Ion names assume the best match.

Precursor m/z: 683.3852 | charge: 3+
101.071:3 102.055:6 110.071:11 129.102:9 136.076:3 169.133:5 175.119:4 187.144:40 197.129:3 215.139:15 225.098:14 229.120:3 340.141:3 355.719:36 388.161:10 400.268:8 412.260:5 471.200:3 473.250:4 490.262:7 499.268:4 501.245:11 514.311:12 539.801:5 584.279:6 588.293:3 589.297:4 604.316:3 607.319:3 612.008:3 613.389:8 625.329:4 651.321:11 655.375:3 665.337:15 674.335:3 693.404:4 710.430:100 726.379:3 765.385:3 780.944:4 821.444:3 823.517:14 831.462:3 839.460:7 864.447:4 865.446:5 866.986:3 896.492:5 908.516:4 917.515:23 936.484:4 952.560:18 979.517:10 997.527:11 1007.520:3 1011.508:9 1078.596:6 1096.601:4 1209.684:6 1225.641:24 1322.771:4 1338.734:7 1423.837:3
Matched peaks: 102.055 (immonium E), 110.071 (immonium H), 175.119 (y1), 187.144 (a2), 197.129 (b2-H2O), 215.139 (b2), 229.120 (VE internal), 355.719 (y6++), 400.268 (y3), 412.260 (y7++), 490.262 (b10-H2O++), 499.268 (b10++), 514.311 (y4), 539.801 (b11-H2O++), 604.316 (b12-H2O++), 607.319 (b6-H2O), 612.008 (y17+++), 613.389 (y5), 625.329 (b6), 693.404 (y6-NH3), 710.430 (y6), 726.379 (b7), 780.944 (y14++), 821.444 (b8-H2O), 823.517 (y7), 831.462 (y15++), 839.460 (b8), 866.986 (y16++), 896.492 (b9), 908.516 (y17-H2O++), 917.515 (y17++), 952.560 (y8), 979.517 (b10-H2O), 997.527 (b10), 1078.596 (b11-H2O), 1096.601 (b11), 1209.684 (y11), 1225.641 (b12), 1322.771 (y12), 1338.734 (b13), 1423.837 (y13)
Likeliest peptide: TITATHTLGTVELPVNPKR (very likely)
Mods: none
Calculated mass: 2047.1426 Da
Error: -4.3 ppm
Explained intensity: 76%
Bonds covered: 16 of 18
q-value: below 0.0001
Protein match: Periplasmic binding protein (Amuc_1928, B2UNM5)
Precursor neutral mass: 2047.134 Da
Order not fixed by the main ion series: T1-I2, P17-K18

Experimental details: Source species: Akkermansia muciniphila ATCC BAA-835. Conditions of this sample: strain: MucT (ATCC BAA-835); material: cells; medium: basal medium; treatment: vehicle control; time: 12 h. enzyme=trypsin. The spectra come from Orbitrap Exploris 480, and fragmentation was by HCD.